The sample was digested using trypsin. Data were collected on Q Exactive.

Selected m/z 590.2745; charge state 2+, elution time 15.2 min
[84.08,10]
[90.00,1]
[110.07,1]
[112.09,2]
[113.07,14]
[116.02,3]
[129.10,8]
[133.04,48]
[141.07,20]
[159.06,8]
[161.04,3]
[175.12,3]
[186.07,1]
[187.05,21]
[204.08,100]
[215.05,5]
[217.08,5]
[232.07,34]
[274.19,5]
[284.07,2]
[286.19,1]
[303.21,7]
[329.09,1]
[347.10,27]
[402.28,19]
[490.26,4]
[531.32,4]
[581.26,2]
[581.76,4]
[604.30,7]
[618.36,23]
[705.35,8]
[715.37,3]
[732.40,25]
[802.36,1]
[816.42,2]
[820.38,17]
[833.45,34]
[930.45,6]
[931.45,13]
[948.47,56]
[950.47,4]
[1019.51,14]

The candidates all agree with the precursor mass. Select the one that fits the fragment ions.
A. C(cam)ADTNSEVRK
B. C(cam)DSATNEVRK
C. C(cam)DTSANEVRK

Select A (C(cam)ADTNSEVRK). Matches (b and y ions) = 10 for A, 4 for B and 4 for C.

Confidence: 0.99
Explained peaks:
- a(2), 204.08
- y(8), 948.47
- a(1), 133.04
- y(7), 833.45
- b(2), 232.07
- b(3), 347.10
- y(6), 732.40
- y(5), 618.36
- y(3), 402.28
- y(9), 1019.51
- y(8)-NH3, 931.45
- immonium K-NH3, 84.08
- y(1)-H2O, 129.10
- y(2), 303.21
- int(DT), 217.08
- y(4), 531.32
- p-NH3++, 581.76
- y(6)-NH3, 715.37
- immonium R-NH3, 112.09
- p-H2O++, 581.26
- y(7)-NH3, 816.42
- b(3)-H2O, 329.09
- y(2)-NH3, 286.19